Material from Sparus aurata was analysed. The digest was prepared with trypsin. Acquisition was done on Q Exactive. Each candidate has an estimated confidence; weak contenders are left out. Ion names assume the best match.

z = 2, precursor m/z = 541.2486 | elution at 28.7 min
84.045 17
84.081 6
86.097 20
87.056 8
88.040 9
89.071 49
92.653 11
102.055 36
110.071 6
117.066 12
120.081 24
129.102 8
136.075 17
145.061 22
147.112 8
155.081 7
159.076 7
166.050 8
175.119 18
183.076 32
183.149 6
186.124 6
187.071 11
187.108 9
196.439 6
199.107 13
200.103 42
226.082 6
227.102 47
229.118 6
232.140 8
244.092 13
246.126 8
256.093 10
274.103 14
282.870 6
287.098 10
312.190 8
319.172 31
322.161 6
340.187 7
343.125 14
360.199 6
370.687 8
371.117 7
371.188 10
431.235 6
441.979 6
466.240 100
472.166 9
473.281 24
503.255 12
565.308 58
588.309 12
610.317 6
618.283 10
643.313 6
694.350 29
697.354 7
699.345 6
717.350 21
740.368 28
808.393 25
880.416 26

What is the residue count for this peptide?
10 residues in total.

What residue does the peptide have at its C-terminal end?
R, arginine.

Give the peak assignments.
84.045  Imm-E-H2O
87.056  Imm-N
102.055  Imm-E
117.066  a2
120.081  Imm-F
145.061  b2
175.119  y1
232.140  y2
256.093  b3-H2O
274.103  b3
319.172  y3
371.117  b4-NH3
466.240  y4
565.308  y5
694.350  y6
808.393  y7

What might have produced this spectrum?
1. SGENEVFSGR 99%
Likely interfering peptide: AQYEDIANR [z=2] - b2 200.103, y3 360.199, y4 473.281, y5 588.309, y6 717.350, y7 880.416